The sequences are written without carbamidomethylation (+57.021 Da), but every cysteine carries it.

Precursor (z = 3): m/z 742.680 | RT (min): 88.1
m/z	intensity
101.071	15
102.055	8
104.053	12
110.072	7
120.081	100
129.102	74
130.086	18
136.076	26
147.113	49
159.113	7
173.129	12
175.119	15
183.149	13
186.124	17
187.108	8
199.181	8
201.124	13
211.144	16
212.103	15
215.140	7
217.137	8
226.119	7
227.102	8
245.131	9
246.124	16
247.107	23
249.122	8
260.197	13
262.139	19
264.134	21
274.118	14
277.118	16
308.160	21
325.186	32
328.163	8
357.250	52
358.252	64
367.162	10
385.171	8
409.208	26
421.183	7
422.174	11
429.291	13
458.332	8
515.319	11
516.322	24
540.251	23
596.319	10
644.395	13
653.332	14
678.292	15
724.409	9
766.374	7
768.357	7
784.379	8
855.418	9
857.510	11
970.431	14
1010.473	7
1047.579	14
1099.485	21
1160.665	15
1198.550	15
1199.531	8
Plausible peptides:
* QYFEQFGKVEDAMLMFDK	99%
Molecular formula: C102H148N22O30S2; Calculated mass: 2225.0173 Da; Share of listed intensity explained: 53%; Bond coverage: 10 of 17; Protein: RNA-binding protein Musashi homolog 2 (MSI2, Q96DH6); Position in protein: 128-145; Organism: Homo sapiens; Measured neutral mass: 2225.018 Da; Residues whose order the peaks leave open: Q1-K8
Assigned peaks:
a1	101.07
imm(E)	102.06
imm(M)	104.05
imm(F)	120.08
y1-H2O	129.10
y1-NH3	130.09
imm(Y)	136.08
y1	147.11
GK internal	186.12
ML-CO internal	217.14
ML internal	245.13
FE-CO internal	249.12
y2	262.14
a2	264.13
b2-H2O	274.12
FE internal	277.12
y3	409.21
b3-H2O	421.18
b3-NH3	422.17
y4	540.25
y5	653.33
b5-H2O	678.29
y6-H2O	766.37
y6	784.38
y7	855.42
y8	970.43
b8-H2O	1010.47
y9	1099.49
y10	1198.55

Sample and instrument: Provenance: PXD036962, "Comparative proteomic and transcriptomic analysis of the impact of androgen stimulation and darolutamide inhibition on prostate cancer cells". Species sampled: Homo sapiens. Sample details: strain: VCaP; material: prostate cancer cell line. The peptides result from digestion with trypsin. Acquisition: HCD on Q Exactive Plus.